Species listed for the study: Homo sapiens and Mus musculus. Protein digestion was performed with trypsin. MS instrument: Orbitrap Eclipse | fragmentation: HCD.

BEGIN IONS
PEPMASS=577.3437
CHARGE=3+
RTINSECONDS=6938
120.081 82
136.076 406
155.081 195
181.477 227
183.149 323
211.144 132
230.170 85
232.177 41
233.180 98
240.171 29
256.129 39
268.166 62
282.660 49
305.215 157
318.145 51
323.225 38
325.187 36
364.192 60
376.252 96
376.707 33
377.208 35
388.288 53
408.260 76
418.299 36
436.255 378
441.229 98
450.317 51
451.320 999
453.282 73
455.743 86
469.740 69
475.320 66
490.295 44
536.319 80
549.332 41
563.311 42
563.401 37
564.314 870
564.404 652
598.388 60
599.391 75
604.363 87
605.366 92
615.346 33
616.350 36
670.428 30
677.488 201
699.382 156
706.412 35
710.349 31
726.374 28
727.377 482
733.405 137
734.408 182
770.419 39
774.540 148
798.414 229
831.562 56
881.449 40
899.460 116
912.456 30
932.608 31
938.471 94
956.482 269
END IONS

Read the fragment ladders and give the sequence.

In neutral form, the 3+ precursor at m/z 577.3437 has a mass of 1729.009 Da.

Beginning at water plus a proton (19.018), read the y ions from the C-terminus:
y1 451.320: +432.302 = K(+304.21)
y2 564.404: +113.084 = L/I
y3 677.488: +113.084 = L/I
y4 774.540: +97.052 = P
y5 831.562: +57.022 = G
y6 932.608: +101.046 = T
From the end of the y ladder to the whole peptide (MH+): 797.41 = a gap (residues unknown)

b ladder from the N-terminus, baseline proton = 1.007:
b1 436.255: +435.248 = M with the terminal +304.21
b2 564.314: +128.059 = Q
b3 727.377: +163.063 = Y
b4 798.414: +71.037 = A
b5 899.460: +101.046 = T
b6 956.482: +57.022 = G

The peptide that matches is (tmtpro)-MQYATGPLLK(tmtpro), with a calculated mass of 1729.009 Da. These steps cannot tell L from I.

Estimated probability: 99%
Annotation:
  136.08 immonium Y
  155.08 int(GP)
  183.15 int(PL-CO)
  211.14 int(PL)
  256.13 int(TGP)
  268.17 int(GPL)
  305.22 cleaved tag
  408.26 a1
  436.26 b1
  451.32 y1
  536.32 a2
  564.31 b2
  564.40 y2
  677.49 y3
  699.38 a3
  710.35 b3-NH3
  727.38 b3
  770.42 a4
  774.54 y4
  798.41 b4
  831.56 y5
  881.45 b5-H2O
  899.46 b5
  932.61 y6
  938.47 b6-H2O
  956.48 b6